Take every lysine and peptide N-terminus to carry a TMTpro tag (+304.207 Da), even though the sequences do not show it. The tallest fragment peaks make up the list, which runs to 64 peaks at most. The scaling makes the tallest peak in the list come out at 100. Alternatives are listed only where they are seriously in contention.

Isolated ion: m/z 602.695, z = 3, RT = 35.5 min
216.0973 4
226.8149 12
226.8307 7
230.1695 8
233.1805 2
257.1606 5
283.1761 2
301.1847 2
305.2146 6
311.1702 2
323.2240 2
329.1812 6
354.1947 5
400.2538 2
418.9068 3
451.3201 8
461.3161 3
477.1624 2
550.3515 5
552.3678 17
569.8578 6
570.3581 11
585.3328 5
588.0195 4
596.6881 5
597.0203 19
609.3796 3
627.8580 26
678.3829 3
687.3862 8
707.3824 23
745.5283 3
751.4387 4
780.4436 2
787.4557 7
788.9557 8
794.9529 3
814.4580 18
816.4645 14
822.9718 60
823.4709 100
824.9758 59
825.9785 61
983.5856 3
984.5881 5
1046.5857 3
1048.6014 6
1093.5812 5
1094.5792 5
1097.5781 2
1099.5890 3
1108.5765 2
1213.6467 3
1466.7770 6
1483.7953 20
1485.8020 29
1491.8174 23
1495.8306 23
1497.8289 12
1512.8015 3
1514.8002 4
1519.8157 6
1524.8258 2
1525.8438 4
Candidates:
* RMDKDTK [0.90]
Elemental formula: C59[13C]21H139N15[15N]6O22S
Theoretical neutral mass: 1805.0651 Da
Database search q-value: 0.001
Protein: Protein translocase subunit SecA (secA, Q6MR29)
Location: 880-886
Organism: Bdellovibrio bacteriovorus
Precursor neutral mass: 1805.063 Da
Fragment assignments:
m/z 305.2146: cleaved tag
m/z 354.1947: b_3²⁺
m/z 451.3201: y_1
m/z 461.3161: b_1
m/z 550.3515: y_4²⁺
m/z 552.3678: y_2
m/z 596.6881: parent-H2O³⁺
m/z 597.0203: parent-NH3³⁺
m/z 627.8580: b_5²⁺
m/z 678.3829: b_6²⁺
m/z 707.3824: b_3

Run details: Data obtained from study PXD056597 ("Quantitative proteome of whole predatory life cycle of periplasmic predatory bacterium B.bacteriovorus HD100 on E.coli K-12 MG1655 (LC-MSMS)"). The sample analysed here came from Bdellovibrio bacteriovorus HD100. Sample details: strain: HD100 and K-12 MG1655; material: cell pellet; genotype: wild type; medium: Ca/HEPES buffer. The proteins underwent trypsin digestion. The data come from Orbitrap Fusion Lumos.